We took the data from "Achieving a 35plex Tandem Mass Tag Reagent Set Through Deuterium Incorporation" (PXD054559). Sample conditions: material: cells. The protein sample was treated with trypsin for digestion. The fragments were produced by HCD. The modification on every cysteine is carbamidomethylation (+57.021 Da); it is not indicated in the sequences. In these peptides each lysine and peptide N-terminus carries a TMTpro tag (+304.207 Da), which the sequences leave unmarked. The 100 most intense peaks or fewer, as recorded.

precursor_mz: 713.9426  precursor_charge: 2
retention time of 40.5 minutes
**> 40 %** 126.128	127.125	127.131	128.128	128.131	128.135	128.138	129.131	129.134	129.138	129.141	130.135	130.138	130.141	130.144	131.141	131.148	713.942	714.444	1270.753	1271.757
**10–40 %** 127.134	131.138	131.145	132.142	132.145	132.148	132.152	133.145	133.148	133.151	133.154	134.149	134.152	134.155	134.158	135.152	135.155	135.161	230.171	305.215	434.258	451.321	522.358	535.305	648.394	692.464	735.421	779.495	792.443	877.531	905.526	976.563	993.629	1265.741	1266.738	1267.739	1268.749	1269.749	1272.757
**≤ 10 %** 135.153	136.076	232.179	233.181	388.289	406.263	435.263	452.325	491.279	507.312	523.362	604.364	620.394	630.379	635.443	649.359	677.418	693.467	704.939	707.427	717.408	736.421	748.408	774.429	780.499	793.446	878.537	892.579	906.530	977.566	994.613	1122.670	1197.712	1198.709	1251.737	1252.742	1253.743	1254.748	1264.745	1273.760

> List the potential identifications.
ETLSGLAK
Probability: 99%

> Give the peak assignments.
m/z 126.128: tag reporter
m/z 127.125: tag reporter
m/z 127.131: tag reporter
m/z 127.134: tag reporter
m/z 128.128: tag reporter
m/z 128.131: tag reporter
m/z 128.135: tag reporter
m/z 128.138: tag reporter
m/z 129.131: tag reporter
m/z 129.134: tag reporter
m/z 129.138: tag reporter
m/z 129.141: tag reporter
m/z 130.135: tag reporter
m/z 130.138: tag reporter
m/z 130.141: tag reporter
m/z 130.144: tag reporter
m/z 131.138: tag reporter
m/z 131.141: tag reporter
m/z 131.145: tag reporter
m/z 131.148: tag reporter
m/z 132.142: tag reporter
m/z 132.145: tag reporter
m/z 132.148: tag reporter
m/z 132.152: tag reporter
m/z 133.145: tag reporter
m/z 133.148: tag reporter
m/z 133.151: tag reporter
m/z 133.154: tag reporter
m/z 134.149: tag reporter
m/z 134.152: tag reporter
m/z 134.155: tag reporter
m/z 134.158: tag reporter
m/z 135.152: tag reporter
m/z 135.153: tag reporter
m/z 135.155: tag reporter
m/z 135.161: tag reporter
m/z 305.215: whole tag
m/z 406.263: a1+
m/z 434.258: b1+
m/z 435.263: b1+ 13C
m/z 451.321: y1+
m/z 452.325: y1+ 13C
m/z 507.312: a2+
m/z 522.358: y2+
m/z 523.362: y2+ 13C
m/z 535.305: b2+
m/z 620.394: a3+
m/z 630.379: b3-H2O+
m/z 635.443: y3+
m/z 648.394: b3+
m/z 692.464: y4+
m/z 693.467: y4+ 13C
m/z 704.939: precursor-H2O++
m/z 707.427: a4+
m/z 713.942: precursor++
m/z 714.444: precursor++ 13C
m/z 717.408: b4-H2O+
m/z 735.421: b4+
m/z 736.421: b4+ 13C
m/z 774.429: b5-H2O+
m/z 779.495: y5+
m/z 780.499: y5+ 13C
m/z 792.443: b5+
m/z 793.446: b5+ 13C
m/z 877.531: a6+
m/z 878.537: a6+ 13C
m/z 892.579: y6+
m/z 905.526: b6+
m/z 906.530: b6+ 13C
m/z 976.563: b7+
m/z 977.566: b7+ 13C
m/z 993.629: y7+